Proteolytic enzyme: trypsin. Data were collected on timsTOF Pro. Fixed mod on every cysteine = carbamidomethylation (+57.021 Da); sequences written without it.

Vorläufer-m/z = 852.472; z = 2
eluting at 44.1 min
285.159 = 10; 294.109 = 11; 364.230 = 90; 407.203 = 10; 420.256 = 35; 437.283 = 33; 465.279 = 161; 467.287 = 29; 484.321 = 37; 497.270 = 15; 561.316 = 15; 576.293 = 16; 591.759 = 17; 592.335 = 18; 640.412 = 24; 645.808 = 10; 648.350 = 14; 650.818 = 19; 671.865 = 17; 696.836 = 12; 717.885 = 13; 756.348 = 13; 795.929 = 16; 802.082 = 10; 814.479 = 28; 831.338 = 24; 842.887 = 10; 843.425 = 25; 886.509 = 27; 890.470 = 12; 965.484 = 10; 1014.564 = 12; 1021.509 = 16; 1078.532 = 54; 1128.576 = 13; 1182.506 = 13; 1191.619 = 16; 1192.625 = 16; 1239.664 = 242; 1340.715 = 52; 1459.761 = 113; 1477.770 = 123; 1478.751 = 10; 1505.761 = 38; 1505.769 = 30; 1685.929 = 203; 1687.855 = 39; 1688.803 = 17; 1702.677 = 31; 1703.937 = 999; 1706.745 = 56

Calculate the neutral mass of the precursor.
1702.929 Da, obtained as 2 × (m/z − 1.00728).

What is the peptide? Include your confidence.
{"LLHTPQEASSGVPIVR": "99%"}

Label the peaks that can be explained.
b3 364.230, a4 437.283, b4 465.279, y4 484.321, y6 640.412, b13-NH3²⁺ 650.818, y15²⁺ 795.929, y8 814.479, b8 890.470, y10 1014.564, y12 1239.664, y13 1340.715, y14-H2O 1459.761, y14 1477.770, precursor 1703.937
Probably mixed in: VTVNTLGGSSTQEITAK, charge 2, m/z 853.45; its peaks: y10 1021.509, y11 1078.532, y12 1191.619, y15 1505.769